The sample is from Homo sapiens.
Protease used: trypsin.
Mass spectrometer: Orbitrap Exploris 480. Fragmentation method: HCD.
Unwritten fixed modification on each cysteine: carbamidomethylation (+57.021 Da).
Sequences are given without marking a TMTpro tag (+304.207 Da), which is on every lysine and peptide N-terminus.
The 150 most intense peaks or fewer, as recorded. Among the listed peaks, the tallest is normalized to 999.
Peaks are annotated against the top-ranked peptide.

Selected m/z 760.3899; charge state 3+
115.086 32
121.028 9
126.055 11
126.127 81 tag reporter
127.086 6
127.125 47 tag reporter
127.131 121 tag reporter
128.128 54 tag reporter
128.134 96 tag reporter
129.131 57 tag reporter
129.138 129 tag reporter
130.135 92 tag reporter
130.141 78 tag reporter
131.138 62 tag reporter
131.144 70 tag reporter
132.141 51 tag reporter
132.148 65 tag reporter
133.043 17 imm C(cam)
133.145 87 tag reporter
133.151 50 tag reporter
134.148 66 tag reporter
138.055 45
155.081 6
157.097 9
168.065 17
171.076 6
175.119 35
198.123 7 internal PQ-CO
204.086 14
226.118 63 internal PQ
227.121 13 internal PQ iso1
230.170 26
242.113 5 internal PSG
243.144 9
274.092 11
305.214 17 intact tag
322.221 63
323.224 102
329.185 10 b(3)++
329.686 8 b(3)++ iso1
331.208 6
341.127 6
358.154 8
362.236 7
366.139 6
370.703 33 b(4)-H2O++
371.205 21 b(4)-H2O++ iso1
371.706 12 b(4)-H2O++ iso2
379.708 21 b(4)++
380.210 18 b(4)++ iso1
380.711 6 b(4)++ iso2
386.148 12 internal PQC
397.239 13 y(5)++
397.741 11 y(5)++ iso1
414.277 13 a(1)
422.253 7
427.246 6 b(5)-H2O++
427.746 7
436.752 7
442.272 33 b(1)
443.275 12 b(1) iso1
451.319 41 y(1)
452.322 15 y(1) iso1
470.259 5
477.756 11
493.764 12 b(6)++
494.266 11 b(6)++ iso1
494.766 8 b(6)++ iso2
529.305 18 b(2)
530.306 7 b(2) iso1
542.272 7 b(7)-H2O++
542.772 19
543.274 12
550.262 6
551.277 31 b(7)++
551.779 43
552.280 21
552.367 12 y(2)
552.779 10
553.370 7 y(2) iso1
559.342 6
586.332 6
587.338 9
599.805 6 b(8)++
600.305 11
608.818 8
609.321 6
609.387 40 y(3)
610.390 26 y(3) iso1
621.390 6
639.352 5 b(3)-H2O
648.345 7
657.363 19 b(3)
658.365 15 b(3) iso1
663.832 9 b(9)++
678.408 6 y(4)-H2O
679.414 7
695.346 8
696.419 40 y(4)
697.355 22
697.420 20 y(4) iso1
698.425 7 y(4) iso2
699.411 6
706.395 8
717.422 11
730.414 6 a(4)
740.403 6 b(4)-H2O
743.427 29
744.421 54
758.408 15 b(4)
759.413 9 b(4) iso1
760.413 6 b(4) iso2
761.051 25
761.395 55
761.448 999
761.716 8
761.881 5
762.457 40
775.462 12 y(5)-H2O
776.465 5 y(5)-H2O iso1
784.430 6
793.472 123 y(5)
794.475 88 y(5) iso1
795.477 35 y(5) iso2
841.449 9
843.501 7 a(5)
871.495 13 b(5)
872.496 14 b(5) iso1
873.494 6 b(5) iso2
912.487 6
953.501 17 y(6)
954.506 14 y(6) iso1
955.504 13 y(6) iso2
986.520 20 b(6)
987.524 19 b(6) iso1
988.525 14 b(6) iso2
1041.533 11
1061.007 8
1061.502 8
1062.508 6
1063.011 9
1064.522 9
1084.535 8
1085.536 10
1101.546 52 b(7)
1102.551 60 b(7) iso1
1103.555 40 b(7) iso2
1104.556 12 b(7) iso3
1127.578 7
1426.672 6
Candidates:
1. HSQTIDDPQCPSGTK	0.99
Cleavages seen: 14 of 14
Observed mass: 2278.148 Da